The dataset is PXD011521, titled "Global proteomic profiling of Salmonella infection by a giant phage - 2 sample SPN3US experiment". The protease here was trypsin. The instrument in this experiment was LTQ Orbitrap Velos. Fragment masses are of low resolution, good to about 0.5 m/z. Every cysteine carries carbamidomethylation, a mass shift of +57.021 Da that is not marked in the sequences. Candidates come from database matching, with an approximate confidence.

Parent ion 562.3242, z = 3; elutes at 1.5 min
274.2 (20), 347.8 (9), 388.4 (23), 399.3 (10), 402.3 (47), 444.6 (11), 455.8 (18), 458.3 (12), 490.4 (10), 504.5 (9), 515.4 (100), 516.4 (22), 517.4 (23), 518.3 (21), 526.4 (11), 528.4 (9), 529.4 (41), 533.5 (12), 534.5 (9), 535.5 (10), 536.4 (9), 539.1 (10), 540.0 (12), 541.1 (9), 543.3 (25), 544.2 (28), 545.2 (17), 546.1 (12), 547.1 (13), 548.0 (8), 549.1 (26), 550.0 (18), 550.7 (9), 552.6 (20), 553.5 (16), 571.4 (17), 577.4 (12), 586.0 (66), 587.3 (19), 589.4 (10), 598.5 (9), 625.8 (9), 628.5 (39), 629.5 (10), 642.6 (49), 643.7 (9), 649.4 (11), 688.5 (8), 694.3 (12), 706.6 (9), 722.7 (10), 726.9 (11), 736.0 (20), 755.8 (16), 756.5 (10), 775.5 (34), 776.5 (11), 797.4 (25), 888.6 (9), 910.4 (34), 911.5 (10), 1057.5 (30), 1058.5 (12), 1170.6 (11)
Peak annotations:
- y2 +VR, 274.2
- y3 +Q, 402.3
- y4 +I, 515.4
- y5 +L, 628.5
- y6 +F, 775.5
- y6^2, 388.4
- y7 +I, 888.6
- y12^2, 736.0
- b5, 571.4
- b7 +PE, 797.4
- b7^2, 399.3
- b8 +I, 910.4
- b8^2, 455.8
- b9 +F, 1057.5
- b9^2, 529.4
- b10 +L, 1170.6
- b10^2, 586.0
- b11^2 +I, 642.6
- b12^2 +Q, 706.6
- y4 M+1, 516.4
- y5 M+1, 629.5
- y6 M+1, 776.5
- b8 M+1, 911.5
- b9 M+1, 1058.5
Best match: ITLDQPEIFLIQVR
Confidence: 0.99
Also possible: n/a
Theoretical neutral mass: 1683.9560 Da; Explained intensity: 56%; Cleavages seen: 8 of 13; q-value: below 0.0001; Order taken from the database: I1-T2, L3-Q5, P6-E7, V13-R14